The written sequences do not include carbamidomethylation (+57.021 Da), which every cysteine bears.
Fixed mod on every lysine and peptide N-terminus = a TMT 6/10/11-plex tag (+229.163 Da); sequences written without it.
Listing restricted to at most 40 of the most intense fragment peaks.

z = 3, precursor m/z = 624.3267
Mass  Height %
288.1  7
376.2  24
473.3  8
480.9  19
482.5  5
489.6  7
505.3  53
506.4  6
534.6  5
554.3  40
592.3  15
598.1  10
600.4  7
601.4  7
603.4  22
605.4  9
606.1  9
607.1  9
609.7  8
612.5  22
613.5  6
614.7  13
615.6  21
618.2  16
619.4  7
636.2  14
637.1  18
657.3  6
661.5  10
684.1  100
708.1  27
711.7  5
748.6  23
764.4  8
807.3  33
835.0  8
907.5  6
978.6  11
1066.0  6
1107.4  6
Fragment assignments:
mz,ion
376.2,y1
480.9,b7-H2O 2+
489.6,b7 2+
505.3,y2
506.4,y2 M+1
554.3,b8 2+
609.7,b9-H2O 2+ or b9-NH3 2+
636.2,y3
684.1,b10 2+
748.6,b11 2+ or y11-NH3 2+
764.4,y4
907.5,b6
1107.4,b8
Peptide call: ELNFSSAEQMEK (prob. 0.99)
Modifications: only the fixed ones | Chemical formula: C75[13C]8H133N17[15N]2O27S | Calculated mass: 1869.9548 Da | Intensity explained: 49% | Bond coverage: 6 of 11 | Taxon: Mus musculus | Precursor neutral mass: 1869.958 Da

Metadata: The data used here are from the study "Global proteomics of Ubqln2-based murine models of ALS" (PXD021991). Species in the dataset: Homo sapiens and Mus musculus. Recorded for this sample: material: hippocampus; tmt channels: Ubqln2 knockout and wild type littermates mixed; method: TMT10-plex SPS-MS3, Orbitrap Fusion; fraction: 3. Protease used: trypsin. Tandem mass spectra were obtained by CID. Fragment masses are of low resolution, good to about 0.5 m/z.